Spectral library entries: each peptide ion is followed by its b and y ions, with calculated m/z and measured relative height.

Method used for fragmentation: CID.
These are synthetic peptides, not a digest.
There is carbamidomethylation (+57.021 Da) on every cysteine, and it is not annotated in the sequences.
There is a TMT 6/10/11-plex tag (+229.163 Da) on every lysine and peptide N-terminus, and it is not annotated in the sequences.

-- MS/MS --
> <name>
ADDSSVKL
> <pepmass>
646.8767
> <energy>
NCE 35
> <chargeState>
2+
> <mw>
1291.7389
|mz|Abundance|annotation|
|-----|-----|-----|
|992.546|70|y7|
|877.519|200|y6|
|804.394|70|b6|
|762.492|490|y5|
|705.325|40|b5|
|675.460|70|y4|
|618.293|100|b4|
|588.428|140|y3|
|581.329|999|b7^2|
|531.261|649|b3|
|496.777|20|y7^2|
|489.360|120|y2|
|416.234|589|b2|
|301.207|80|b1|

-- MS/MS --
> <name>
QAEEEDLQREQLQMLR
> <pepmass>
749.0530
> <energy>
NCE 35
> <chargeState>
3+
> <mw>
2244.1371
|mz|Abundance|annotation|
|-----|-----|-----|
|1172.563|20|b8|
|1044.505|420|b7|
|1036.020|190|b15^2|
|979.478|160|b14^2|
|944.465|160|y15^2|
|931.421|509|b6|
|917.487|70|y7|
|913.958|240|b13^2|
|908.947|190|y14^2|
|849.928|90|b12^2|
|844.425|90|y13^2|
|816.394|100|b5|
|793.386|80|b11^2|
|788.445|90|y6|
|779.904|70|y12^2|
|729.357|130|b10^2|
|715.383|240|y11^2|
|687.351|130|b4|
|664.836|90|b9^2|
|660.386|70|y5|
|657.869|999|y10^2|
|601.327|20|y9^2|
|558.308|100|b3|
|547.302|40|y4|
|537.298|30|y8^2|
|459.247|10|y7^2|
|429.266|40|b2|
|419.243|30|y3|
|358.229|60|b1|
|330.697|20|y5^2|
|288.203|10|y2|

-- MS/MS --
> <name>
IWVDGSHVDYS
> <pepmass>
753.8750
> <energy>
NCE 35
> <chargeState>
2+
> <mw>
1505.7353
|mz|Abundance|annotation|
|-----|-----|-----|
|1164.496|10|y10|
|1024.541|40|b7|
|887.482|100|b6|
|879.348|10|y8|
|800.450|20|b5|
|764.321|20|y7|
|743.429|80|b4|
|701.354|559|b10^2|
|628.402|270|b3|
|620.267|999|y5|
|562.309|200|b8^2|
|529.334|10|b2|
|512.774|310|b7^2|
|489.712|30|y9^2|
|343.254|30|b1|

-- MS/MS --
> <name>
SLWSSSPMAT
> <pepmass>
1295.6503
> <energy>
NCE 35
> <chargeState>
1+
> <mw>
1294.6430
|mz|Abundance|annotation|
|-----|-----|-----|
|1176.592|999|b9|
|1105.555|460|b8|
|979.455|10|y9|
|974.514|10|b7|
|877.462|899|b6|
|866.371|30|y8|
|790.430|320|b5|
|703.398|250|b4|
|616.366|250|b3|
|430.286|100|b2|
|419.196|10|y4|

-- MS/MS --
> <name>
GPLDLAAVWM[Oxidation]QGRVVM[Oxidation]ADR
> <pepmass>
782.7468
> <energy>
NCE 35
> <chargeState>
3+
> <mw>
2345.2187
|mz|Abundance|annotation|
|-----|-----|-----|
|1086.561|73|b18^2|
|966.582|24|b8|
|867.514|24|b7|
|740.363|999|y12^2|
|612.355|49|b4|

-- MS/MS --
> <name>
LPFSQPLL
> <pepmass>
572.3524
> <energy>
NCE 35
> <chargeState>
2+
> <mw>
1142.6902
|mz|Abundance|annotation|
|-----|-----|-----|
|1012.603|20|b7|
|802.466|999|b5|
|801.451|150|y7|
|674.407|20|b4|
|587.375|40|b3|
|557.329|30|y5|
|470.297|20|y4|
|343.254|210|b1|
|342.239|579|y3|
|245.186|10|y2|

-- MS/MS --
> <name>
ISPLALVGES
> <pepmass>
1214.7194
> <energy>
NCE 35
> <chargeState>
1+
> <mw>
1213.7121
|mz|Abundance|annotation|
|-----|-----|-----|
|1109.677|919|b9|
|980.634|290|b8|
|923.613|999|b7|
|872.472|160|y9|
|824.544|659|b6|
|785.440|80|y8|
|711.460|390|b5|
|640.423|150|b4|
|527.339|20|b3|
|504.266|10|y5|
|430.286|100|b2|
|343.254|30|b1|

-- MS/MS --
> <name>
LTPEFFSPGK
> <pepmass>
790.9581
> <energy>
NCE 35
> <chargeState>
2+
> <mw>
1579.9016
|mz|Abundance|annotation|
|-----|-----|-----|
|1238.662|280|y9|
|1205.640|50|b9|
|1148.619|20|b8|
|1137.614|999|y8|
|1051.566|250|b7|
|1040.561|30|y7|
|964.534|170|b6|
|911.519|190|y6|
|817.466|100|b5|
|764.450|200|y5|
|670.397|190|b4|
|619.835|30|y9^2|
|617.382|270|y4|
|569.311|10|y8^2|
|530.350|519|y3|
|520.784|10|y7^2|
|444.302|460|b2|
|433.297|30|y2|
|376.276|100|y1|
|343.254|300|b1|

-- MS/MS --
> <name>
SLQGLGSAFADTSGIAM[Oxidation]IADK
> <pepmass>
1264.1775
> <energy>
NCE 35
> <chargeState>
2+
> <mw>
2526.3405
|mz|Abundance|annotation|
|-----|-----|-----|
|1970.010|55|y18|
|1852.931|55|b17|
|1799.905|166|y16|
|1705.896|222|b16|
|1655.851|111|y14|
|1634.859|333|b15|
|1584.814|166|y13|
|1521.775|222|b14|
|1464.753|166|b13|
|1437.746|278|y12|
|1377.721|166|b12|
|1366.708|166|y11|
|1276.673|999|b11|
|1251.682|166|y10|
|1161.646|389|b10|
|1150.634|111|y9|
|1090.609|555|b9|
|1063.602|166|y8|
|943.541|389|b8|
|893.496|166|y6|
|872.504|333|b7|
|822.459|55|y5|
|785.472|222|b6|
|728.450|389|b5|
|675.424|166|y4|
|615.366|278|b4|
|562.340|222|y3|
|558.345|333|b3|
|491.303|111|y2|
|430.286|55|b2|
|376.276|389|y1|

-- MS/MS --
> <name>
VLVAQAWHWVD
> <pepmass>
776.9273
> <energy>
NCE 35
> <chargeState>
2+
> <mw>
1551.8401
|mz|Abundance|annotation|
|-----|-----|-----|
|1224.616|20|y10|
|1134.662|80|b8|
|1111.532|10|y9|
|1012.464|30|y8|
|997.603|310|b7|
|941.426|10|y7|
|813.368|20|y6|
|811.524|210|b6|
|742.331|40|y5|
|740.487|140|b5|
|710.409|779|b10^2|
|660.874|999|b9^2|
|612.428|60|b4|
|567.835|749|b8^2|
|556.251|90|y4|
|541.391|50|b3|
|442.323|30|b2|
|419.193|20|y3|
|329.239|30|b1|